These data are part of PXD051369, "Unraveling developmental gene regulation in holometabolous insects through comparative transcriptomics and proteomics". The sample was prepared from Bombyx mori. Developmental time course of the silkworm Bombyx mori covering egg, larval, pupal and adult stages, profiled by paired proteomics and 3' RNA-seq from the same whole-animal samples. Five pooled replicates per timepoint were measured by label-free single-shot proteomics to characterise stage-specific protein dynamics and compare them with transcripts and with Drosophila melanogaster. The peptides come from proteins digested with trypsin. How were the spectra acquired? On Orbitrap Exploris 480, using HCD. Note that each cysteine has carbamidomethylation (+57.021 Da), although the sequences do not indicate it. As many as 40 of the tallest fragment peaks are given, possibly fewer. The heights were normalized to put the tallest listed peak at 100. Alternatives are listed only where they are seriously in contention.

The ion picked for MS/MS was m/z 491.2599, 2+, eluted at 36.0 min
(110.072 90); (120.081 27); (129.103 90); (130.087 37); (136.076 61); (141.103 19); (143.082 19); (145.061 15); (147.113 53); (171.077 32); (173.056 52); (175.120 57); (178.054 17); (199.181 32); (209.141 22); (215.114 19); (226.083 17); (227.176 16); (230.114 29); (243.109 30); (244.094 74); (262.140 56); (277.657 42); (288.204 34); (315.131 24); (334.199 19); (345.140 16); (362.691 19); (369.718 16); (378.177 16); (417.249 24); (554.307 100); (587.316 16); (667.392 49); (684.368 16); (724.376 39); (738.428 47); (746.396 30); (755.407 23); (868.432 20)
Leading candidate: N[Deamidated]GAALHEIR (confident)
Modifications: deamidation on N1; Monoisotopic mass: 980.5039 Da; Precursor error: +1.3 ppm; Share of listed intensity explained: 48%; Bonds covered: 7 of 8; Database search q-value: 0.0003; Precursor neutral mass: 980.505 Da
Fragment annotation: [(110.072, "immonium H"), (143.082, "internal-AA"), (145.061, "a2"), (173.056, "b2"), (175.120, "y1"), (226.083, "b3-H2O"), (244.094, "b3"), (277.657, "y4²⁺"), (288.204, "y2"), (315.131, "b4"), (334.199, "y5²⁺"), (369.718, "y6²⁺"), (417.249, "y3"), (554.307, "y4"), (667.392, "y5"), (738.428, "y6")]